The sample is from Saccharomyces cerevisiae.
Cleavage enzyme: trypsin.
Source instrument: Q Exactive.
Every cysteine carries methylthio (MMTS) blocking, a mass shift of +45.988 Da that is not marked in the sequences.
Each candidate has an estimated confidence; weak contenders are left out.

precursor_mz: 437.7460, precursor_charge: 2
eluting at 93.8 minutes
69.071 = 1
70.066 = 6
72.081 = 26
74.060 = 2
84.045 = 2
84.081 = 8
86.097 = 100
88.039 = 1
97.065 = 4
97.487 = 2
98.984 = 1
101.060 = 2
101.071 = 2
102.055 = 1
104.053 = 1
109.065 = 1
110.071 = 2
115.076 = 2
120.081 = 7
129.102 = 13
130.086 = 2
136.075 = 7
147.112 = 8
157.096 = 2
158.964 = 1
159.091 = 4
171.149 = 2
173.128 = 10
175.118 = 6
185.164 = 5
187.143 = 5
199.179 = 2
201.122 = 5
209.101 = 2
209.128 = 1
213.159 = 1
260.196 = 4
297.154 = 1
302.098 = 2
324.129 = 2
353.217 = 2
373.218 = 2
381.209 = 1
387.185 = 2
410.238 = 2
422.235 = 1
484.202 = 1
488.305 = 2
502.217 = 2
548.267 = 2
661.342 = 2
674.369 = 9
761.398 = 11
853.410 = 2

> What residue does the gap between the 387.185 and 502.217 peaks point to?
Gap: 115.032 | Match: aspartate (D) | Residue mass: 115.027

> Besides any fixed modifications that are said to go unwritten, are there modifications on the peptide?
The answer is no.

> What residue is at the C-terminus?
Residue: lysine (K).

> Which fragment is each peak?
86.097: imm. L/I
129.102: y1-H2O
761.398: y7
173.128: a2
674.369: y6
147.112: y1
84.081: imm. K-NH3
201.122: b2
260.196: y2
130.086: y1-NH3
387.185: b4
488.305: y4
502.217: b5
302.098: internal-ADD
484.202: b5-H2O
88.039: imm. D
381.209: y7 2+

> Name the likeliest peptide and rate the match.
1. LSADDLLK, near certain

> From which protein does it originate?
Serine/threonine-protein kinase KIC1 (KIC1, P38692), residues 265 to 272.

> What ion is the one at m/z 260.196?
The signal at m/z 260.196 corresponds to y2, namely the last 2 residues (LK), charge 1+.

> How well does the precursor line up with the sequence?
The error is -3.8 ppm, given a calculated m/z of 437.7477.

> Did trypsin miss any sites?
Missed cleavages: none.